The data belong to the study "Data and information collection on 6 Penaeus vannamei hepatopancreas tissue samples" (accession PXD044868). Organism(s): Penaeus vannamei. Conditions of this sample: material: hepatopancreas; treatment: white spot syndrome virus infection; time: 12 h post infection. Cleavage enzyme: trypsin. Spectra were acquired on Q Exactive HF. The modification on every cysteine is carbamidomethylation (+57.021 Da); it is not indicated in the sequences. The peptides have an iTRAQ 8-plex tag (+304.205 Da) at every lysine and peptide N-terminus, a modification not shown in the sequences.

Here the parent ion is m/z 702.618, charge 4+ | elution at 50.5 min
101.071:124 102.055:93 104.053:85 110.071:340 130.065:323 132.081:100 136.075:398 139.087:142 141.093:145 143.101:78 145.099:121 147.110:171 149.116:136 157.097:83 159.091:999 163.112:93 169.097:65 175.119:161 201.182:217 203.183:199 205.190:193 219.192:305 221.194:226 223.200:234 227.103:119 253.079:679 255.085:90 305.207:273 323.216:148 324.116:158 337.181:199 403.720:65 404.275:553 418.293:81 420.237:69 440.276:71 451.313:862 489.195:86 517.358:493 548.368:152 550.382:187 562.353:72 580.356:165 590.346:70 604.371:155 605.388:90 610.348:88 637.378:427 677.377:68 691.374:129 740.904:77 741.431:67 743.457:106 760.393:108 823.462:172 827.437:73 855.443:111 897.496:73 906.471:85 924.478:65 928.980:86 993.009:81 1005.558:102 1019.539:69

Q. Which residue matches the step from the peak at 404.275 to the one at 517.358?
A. Gap of 113.083 observed, consistent with residue mass 113.084 for leucine or isoleucine (L/I).

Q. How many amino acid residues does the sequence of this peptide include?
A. The peptide is 20 residues long.

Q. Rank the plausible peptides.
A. VLPEFDAPAHVGN[Deamidated]GFQWGEK
How sure: 0.90
Competing matches: -

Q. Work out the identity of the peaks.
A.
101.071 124 imm Q
102.055 93 imm E
104.053 85 unassigned
110.071 340 imm H
130.065 323 unassigned
132.081 100 unassigned
136.075 398 unassigned
139.087 142 unassigned
141.093 145 unassigned
143.101 78 unassigned
145.099 121 unassigned
147.110 171 unassigned
149.116 136 unassigned
157.097 83 int(VG)
159.091 999 imm W
163.112 93 unassigned
169.097 65 int(AP)
175.119 161 unassigned
201.182 217 unassigned
203.183 199 unassigned
205.190 193 unassigned
219.192 305 unassigned
221.194 226 unassigned
223.200 234 unassigned
227.103 119 int(PE)
253.079 679 unassigned
255.085 90 unassigned
305.207 273 unassigned
323.216 148 unassigned
324.116 158 unassigned
337.181 199 unassigned
403.720 65 y4-NH3^2
404.275 553 b1
418.293 81 unassigned
420.237 69 unassigned
440.276 71 unassigned
451.313 862 y1
489.195 86 int(PEFD)
517.358 493 b2
548.368 152 unassigned
550.382 187 unassigned
562.353 72 y2-H2O
580.356 165 y2
590.346 70 unassigned
604.371 155 unassigned
605.388 90 unassigned
610.348 88 unassigned
637.378 427 y3
677.377 68 unassigned
691.374 129 b10^2
740.904 77 b11^2
741.431 67 unassigned
743.457 106 b4
760.393 108 unassigned
823.462 172 y4
827.437 73 unassigned
855.443 111 b14^2
897.496 73 unassigned
906.471 85 unassigned
924.478 65 unassigned
928.980 86 b15^2
993.009 81 b16^2
1005.558 102 b6
1019.539 69 unassigned

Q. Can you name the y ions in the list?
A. y1, y2, y3 and y4.

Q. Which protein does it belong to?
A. Beta-hexosaminidase (C7M84_004254, A0A3R7SVI1), residues 305 to 324.

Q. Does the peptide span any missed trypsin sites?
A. Zero.